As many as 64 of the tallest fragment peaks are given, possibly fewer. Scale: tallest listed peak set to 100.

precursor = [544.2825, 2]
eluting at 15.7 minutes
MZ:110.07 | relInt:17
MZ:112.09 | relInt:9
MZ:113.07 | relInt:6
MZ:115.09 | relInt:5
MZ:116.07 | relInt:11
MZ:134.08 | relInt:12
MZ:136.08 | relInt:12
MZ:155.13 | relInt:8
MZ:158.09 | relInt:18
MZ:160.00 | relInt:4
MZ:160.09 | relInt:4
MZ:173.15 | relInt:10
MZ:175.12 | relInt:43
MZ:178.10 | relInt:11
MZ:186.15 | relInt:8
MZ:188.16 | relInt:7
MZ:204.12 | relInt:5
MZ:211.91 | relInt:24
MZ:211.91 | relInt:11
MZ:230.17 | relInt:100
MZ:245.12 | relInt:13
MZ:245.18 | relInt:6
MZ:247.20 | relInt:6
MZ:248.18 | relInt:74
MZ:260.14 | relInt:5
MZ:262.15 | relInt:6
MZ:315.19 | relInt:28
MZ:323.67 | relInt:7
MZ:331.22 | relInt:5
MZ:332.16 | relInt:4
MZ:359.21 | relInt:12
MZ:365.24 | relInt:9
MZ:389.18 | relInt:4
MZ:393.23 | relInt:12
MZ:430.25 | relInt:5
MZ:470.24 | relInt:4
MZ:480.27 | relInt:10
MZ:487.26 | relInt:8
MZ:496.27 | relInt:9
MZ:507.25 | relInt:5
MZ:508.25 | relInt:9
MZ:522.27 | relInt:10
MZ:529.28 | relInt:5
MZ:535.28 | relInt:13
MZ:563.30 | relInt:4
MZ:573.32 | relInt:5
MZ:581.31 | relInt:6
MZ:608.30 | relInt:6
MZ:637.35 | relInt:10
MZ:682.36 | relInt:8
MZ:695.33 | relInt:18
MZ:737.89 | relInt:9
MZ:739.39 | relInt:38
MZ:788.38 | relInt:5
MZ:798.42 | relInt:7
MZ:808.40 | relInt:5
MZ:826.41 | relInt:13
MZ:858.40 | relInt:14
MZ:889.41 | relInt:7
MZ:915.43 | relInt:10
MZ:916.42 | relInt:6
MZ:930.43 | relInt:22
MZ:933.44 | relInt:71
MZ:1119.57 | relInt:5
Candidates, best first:
- [+229.1629]-YSTTGSSR (very strong)
PTMs: a TMT 6/10/11-plex tag on the N-terminus
Calculated monoisotopic mass: 1086.5508 Da
Share of listed intensity explained: 42%
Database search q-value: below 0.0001
Protein: Amidophosphoribosyltransferase (purF, Q55038)
Location: 100-107
Organism: Synechococcus elongatus
Neutral mass: 1086.550 Da
Order not fixed by the main ion series: none
Annotation: cleaved tag = 230.17; y1+ = 175.12; b5+ = 739.39; y1-NH3+ = 158.09; y7+ = 695.33; b6+ = 826.41; y2-NH3+ = 245.12; prec-H2O++ = 535.28; b1+ = 393.23; Imm-Y = 136.08; b2+ = 480.27; Imm-R-NH3 = 112.09; a1+ = 365.24; b4+ = 682.36; a6+ = 798.42; b3+ = 581.31; y6+ = 608.30; y2+ = 262.15; y5+ = 507.25; b6-H2O+ = 808.40; b3-H2O+ = 563.30; y3-NH3+ = 332.16; y4-NH3+ = 389.18

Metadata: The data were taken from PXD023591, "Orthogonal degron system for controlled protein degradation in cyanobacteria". Source species: Synechococcus elongatus PCC 7942 = FACHB-805. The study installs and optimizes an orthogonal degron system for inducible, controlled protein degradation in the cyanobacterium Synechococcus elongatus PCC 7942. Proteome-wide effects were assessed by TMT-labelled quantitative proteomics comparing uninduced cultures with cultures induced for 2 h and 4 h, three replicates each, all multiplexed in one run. Sample conditions: strain: PCC 7942; method: TMT labelling, nanoLC-MS/MS Q Exactive HF-X, HCD DDA; mixed conditions: uninduced, 2 h induced, 4 h induced degron system (3 replicates each). The proteins underwent trypsin digestion.